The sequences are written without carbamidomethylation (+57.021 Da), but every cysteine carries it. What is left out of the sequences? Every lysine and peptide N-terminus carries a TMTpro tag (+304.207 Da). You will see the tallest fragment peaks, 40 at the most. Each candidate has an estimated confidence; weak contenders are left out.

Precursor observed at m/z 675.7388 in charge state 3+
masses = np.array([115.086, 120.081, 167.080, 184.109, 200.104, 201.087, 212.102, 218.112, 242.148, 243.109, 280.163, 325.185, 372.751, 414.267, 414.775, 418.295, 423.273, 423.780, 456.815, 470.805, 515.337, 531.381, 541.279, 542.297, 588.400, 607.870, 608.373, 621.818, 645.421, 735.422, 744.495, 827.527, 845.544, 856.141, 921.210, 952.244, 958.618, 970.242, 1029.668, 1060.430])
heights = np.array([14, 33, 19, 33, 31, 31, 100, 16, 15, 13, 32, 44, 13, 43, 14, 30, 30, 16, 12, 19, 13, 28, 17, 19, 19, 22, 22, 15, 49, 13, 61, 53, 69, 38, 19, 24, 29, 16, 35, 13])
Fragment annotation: y2-H2O 200.104; y2-NH3 201.087; y2 218.112; int(QGG) 243.109; int(LPN) 325.185; b1 418.295; b2 531.381; y5 542.297; b3 588.400; b4 645.421; b5 744.495; b6-H2O 827.527; b6 845.544; b7 958.618; b8 1029.668
Possible peptides:
1) LLGGVTIAQGGVLPNIQA, firm
Modified residues: only the fixed ones | Formula: C85[13C]7H158N22[15N]2O26 | Precursor error: -0.4 ppm | Cleavages seen: 10 of 17

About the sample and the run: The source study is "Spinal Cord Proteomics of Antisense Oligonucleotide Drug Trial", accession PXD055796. Sampled organism(s): Homo sapiens. The sample: run type: fraction series; material: spinal cord tissue; extract: high-pH reversed-phase peptide fraction; fraction: 28. The digesting enzyme was trypsin. How were the spectra acquired? On Orbitrap Astral, using HCD.